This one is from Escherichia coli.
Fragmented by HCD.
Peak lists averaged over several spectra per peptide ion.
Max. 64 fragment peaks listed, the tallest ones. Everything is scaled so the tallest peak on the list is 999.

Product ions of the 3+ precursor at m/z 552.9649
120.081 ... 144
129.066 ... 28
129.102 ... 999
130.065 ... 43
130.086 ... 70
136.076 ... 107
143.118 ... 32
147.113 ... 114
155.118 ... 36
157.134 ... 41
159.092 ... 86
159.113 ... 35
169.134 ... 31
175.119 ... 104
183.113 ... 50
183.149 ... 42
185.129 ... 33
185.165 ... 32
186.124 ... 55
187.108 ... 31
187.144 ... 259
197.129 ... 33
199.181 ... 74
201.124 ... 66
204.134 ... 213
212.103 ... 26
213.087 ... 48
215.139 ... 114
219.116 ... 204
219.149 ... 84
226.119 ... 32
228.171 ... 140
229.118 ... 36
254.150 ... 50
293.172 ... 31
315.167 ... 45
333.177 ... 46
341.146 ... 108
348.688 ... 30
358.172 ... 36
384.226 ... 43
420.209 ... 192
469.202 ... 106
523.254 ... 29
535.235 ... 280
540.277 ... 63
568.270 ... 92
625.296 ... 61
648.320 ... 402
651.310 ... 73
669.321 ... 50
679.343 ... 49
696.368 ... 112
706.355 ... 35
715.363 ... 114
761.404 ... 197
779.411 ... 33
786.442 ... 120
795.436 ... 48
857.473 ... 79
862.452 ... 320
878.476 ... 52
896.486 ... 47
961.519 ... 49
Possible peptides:
  VKPN[+0.9840]QQVTIIDSEGK (99%)
Modified residues: deamidation on N4
Intensity explained: 72%
Protein: Large ribosomal subunit assembly factor BipA (bipA, P0DTT0)
Order taken from the database: P3-Q6
Peak identities: 129.102 y1-H2O | 130.086 y1-NH3 | 147.113 y1 | 183.113 internal VT-H2O | 186.124 y2-H2O | 187.108 y2-NH3 | 187.144 internal TI-CO | 197.129 internal TI-H2O | 201.124 internal VT | 204.134 y2 | 213.087 internal PN[+0.9840] | 215.139 internal TI | 228.171 b2 | 229.118 internal ID | 315.167 y3-H2O | 333.177 y3 | 341.146 internal PN[+0.9840]Q | 348.688 b6^2 | 420.209 y4 | 469.202 internal PN[+0.9840]QQ | 535.235 y5 | 568.270 internal PN[+0.9840]QQV | 648.320 y6 | 669.321 internal PN[+0.9840]QQVT | 679.343 b6-NH3 | 696.368 b6 | 706.355 y13-H2O^2 | 715.363 y13^2 | 761.404 y7 | 779.411 y14^2 | 795.436 b7 | 862.452 y8 | 878.476 b8-H2O | 896.486 b8 | 961.519 y9